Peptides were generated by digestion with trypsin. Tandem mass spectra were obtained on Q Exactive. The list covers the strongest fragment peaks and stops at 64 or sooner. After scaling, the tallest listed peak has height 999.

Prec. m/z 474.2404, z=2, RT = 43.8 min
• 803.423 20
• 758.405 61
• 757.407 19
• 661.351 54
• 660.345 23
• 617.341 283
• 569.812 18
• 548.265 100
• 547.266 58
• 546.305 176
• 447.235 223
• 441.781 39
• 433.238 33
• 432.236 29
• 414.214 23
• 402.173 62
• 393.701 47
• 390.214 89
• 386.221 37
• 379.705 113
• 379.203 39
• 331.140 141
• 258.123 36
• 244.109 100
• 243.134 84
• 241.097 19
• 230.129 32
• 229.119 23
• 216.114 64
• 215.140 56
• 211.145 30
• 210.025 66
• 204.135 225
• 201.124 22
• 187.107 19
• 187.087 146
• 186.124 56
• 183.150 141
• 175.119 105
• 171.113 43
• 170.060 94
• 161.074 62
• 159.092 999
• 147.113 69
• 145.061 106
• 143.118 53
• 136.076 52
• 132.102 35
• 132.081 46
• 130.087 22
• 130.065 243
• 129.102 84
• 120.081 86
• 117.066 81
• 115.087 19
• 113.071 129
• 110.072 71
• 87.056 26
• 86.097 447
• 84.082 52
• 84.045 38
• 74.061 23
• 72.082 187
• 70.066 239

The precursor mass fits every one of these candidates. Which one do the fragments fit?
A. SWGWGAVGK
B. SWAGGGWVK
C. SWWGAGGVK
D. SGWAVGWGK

D, i.e. SGWAVGWGK.

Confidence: 99%
Annotated peaks: 72.082 immonium V, 84.082 immonium K-NH3, 117.066 a2, 129.102 y1-H2O, 130.087 y1-NH3, 143.118 internal-AV-CO, 145.061 b2, 147.113 y1, 159.092 immonium W, 171.113 internal-AV, 186.124 y2-H2O, 187.107 y2-NH3, 204.135 y2, 216.114 internal-GW-CO, 230.129 internal-WA-CO, 244.109 internal-GW, 258.123 internal-WA, 331.140 b3, 390.214 y3, 393.701 y7-NH3 2+, 402.173 b4, 414.214 internal-GWAV, 447.235 y4, 546.305 y5, 617.341 y6, 803.423 y7